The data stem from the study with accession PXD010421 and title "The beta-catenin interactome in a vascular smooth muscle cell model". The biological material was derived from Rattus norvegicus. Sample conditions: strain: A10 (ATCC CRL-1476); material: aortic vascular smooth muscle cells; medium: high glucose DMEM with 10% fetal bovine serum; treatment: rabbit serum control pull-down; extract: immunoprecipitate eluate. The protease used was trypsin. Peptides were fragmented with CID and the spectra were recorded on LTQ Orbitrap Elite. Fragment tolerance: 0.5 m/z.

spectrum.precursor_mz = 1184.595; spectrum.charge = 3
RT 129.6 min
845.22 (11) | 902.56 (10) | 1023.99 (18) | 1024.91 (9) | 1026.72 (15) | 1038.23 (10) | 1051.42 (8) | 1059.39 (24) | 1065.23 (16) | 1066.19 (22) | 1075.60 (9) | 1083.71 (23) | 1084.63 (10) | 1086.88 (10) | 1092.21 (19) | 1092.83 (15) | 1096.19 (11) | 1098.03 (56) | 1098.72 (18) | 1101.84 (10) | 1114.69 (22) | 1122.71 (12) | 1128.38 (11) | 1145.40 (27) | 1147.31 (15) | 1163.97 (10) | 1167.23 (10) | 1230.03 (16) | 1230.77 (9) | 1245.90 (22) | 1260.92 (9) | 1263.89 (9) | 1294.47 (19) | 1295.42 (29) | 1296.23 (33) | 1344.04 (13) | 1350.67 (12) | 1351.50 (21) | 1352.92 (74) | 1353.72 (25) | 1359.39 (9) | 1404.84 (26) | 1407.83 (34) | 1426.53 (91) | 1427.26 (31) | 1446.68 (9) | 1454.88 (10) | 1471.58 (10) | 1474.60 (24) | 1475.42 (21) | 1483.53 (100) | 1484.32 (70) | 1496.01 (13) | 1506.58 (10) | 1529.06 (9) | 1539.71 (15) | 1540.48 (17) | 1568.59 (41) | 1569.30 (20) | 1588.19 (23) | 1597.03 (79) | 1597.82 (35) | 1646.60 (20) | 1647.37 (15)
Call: LFVGGLNFNTDEQALEDHFSSFGPISE[+57.0215]VVVVK (prob. 65%); alternatively none of these (prob. 35%)
Observed mass: 3550.763 Da
Peak assignments: 1026.72 is y9, 1083.71 is y10, 1084.63 is y10 M+1, 1098.03 is y30^3+, 1230.77 is y11, 1263.89 is b23^2+, 1352.92 is y24^2+, 1404.84 is y13, 1426.53 is y25^2+, 1483.53 is y26^2+, 1506.58 is b14, 1539.71 is y27^2+, 1568.59 is y28^2+, 1597.03 is y29^2+, 1646.60 is y30^2+